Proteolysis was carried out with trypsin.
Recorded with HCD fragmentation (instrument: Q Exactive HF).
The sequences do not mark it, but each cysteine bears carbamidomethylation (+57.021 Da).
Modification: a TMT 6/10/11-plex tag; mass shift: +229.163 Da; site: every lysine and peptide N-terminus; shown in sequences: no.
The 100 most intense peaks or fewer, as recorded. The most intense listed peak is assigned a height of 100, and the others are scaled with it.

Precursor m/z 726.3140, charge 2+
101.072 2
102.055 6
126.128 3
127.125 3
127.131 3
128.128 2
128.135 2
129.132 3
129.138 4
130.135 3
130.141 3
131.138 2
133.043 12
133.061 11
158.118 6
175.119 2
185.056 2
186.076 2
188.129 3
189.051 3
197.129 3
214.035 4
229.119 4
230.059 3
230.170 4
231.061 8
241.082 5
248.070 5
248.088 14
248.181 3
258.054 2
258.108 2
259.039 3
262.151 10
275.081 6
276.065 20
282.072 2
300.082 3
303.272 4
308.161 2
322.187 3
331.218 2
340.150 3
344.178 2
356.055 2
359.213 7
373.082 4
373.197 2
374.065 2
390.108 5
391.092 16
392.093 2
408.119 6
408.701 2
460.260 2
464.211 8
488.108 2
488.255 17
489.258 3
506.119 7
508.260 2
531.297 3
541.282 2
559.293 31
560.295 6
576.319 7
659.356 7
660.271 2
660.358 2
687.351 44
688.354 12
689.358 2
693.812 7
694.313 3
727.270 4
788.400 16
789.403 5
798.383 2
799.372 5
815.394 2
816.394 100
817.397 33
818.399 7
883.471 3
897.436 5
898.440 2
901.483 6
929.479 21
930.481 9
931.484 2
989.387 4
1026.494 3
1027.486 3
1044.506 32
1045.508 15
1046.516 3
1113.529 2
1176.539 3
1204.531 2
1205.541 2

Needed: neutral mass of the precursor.
Mass (neutral) 1450.613 Da, computed as (m/z − 1.00728) × 2.

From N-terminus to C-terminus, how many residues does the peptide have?
A total of 10 residues.

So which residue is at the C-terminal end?
Residue: aspartate (D).

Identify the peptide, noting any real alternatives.
  EEAQEIDCND	high

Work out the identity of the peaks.
101.072 Q immonium, 102.055 E immonium, 126.128 reporter ion, 127.125 reporter ion, 127.131 reporter ion, 128.128 reporter ion, 128.135 reporter ion, 129.132 reporter ion, 129.138 reporter ion, 130.135 reporter ion, 130.141 reporter ion, 131.138 reporter ion, 133.043 C(cam) immonium, 229.119 internal ID, 230.170 cleaved tag, 231.061 y2-17, 248.070 internal DC-28, 248.088 y2, 258.108 internal QE, 275.081 internal CN, 276.065 internal DC, 331.218 a1, 359.213 b1, 390.108 y3-18, 391.092 y3-17, 392.093 y3-17 isotope, 408.119 y3, 460.260 a2, 488.255 b2, 489.258 b2 isotope, 506.119 y4-17, 531.297 a3, 541.282 b3-18, 559.293 b3, 560.295 b3 isotope, 659.356 a4, 660.358 a4 isotope, 687.351 b4, 688.354 b4 isotope, 689.358 b4 2nd isotope, 788.400 a5, 789.403 a5 isotope, 798.383 b5-18, 799.372 b5-17, 816.394 b5, 817.397 b5 isotope, 818.399 b5 2nd isotope, 901.483 a6, 929.479 b6, 930.481 b6 isotope, 931.484 b6 2nd isotope, 1026.494 b7-18, 1027.486 b7-17, 1044.506 b7, 1045.508 b7 isotope, 1046.516 b7 2nd isotope, 1176.539 a8, 1204.531 b8, 1205.541 b8 isotope

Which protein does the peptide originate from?
Kininogen-1 (Kng1, O08677), residues 21 to 30 (other genes whose proteins hold it: 2).

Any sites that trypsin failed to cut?
No site was missed.

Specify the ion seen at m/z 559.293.
The peak at m/z 559.293 is the ion b3, which here means the first 3 residues (EEA), charge 1+.